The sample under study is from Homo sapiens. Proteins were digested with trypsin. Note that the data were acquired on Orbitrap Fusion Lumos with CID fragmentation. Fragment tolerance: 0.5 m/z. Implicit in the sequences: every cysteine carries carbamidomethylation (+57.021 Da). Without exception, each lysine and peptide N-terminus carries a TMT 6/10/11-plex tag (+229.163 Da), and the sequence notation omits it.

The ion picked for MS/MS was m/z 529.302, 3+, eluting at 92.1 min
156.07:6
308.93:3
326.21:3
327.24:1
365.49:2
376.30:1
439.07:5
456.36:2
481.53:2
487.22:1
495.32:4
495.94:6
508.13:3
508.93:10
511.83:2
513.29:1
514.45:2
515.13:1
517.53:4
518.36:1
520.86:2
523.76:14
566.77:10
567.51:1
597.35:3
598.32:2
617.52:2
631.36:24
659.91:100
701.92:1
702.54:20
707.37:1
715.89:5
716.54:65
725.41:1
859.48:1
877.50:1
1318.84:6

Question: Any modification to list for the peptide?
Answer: None to report.

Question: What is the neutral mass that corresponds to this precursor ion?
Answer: 1584.884 Da. Working: subtract the proton mass 1.00728 from the m/z, then multiply by 3.

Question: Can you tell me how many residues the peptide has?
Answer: Number of residues: 12.

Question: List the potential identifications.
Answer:
1. RTELFIAAEGIH (confidence 99%)

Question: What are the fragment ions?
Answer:
* 631.36 = b9++
* 523.76 = precursor-H2O+++
* 566.77 = b8++
* 156.07 = y1
* 439.07 = b5++
* 715.89 = b11++
* 495.32 = b6++
* 308.93 = b3++
* 597.35 = y6
* 326.21 = y3

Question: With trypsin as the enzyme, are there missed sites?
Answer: The missed-cleavage count is 1, with no cut after R1.